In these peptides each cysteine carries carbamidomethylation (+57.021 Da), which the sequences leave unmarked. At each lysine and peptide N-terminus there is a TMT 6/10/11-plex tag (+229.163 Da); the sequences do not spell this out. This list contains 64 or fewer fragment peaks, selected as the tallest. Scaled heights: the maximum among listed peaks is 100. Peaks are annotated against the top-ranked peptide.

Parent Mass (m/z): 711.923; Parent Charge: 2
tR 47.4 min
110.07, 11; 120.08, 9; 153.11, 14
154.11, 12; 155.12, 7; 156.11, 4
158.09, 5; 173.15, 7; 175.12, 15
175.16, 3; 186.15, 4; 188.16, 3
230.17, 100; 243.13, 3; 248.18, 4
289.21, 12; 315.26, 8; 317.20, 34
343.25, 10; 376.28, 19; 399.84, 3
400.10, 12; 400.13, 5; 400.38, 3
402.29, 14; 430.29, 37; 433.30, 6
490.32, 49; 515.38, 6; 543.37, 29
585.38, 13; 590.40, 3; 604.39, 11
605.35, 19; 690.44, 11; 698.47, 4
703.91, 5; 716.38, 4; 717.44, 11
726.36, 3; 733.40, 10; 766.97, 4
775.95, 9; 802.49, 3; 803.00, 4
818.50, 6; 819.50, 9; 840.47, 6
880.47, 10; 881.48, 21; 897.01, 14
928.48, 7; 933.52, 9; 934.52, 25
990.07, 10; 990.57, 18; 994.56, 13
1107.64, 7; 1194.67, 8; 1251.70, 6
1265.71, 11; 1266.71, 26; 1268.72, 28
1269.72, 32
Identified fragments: whole tag = 230.17, y3 = 490.32, b2 = 430.29, b1 = 317.20, b3 = 543.37, y4 = 605.35, y1 = 376.28, a2 = 402.29, a1 = 289.21, b4 = 690.44, y5 = 733.40, y6 = 880.47, Imm-F = 120.08, b6 = 933.52, a3 = 515.38, y2 = 433.30, b5 = 818.50, y5-17 = 716.38
Best candidate: SLLFQDGGK
Reliability: 0.99
Modifications: only the fixed ones | Bonds covered: 8 of 8 | Source protein: RCG59972 (Csf2rb, A6HSJ2) | Protein positions: 486-494 | Neutral mass: 1421.831 Da

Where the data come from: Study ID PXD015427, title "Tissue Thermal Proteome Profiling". organism=Rattus norvegicus. Cleavage enzyme: trypsin. The spectra come from Q Exactive, and fragmentation was by HCD.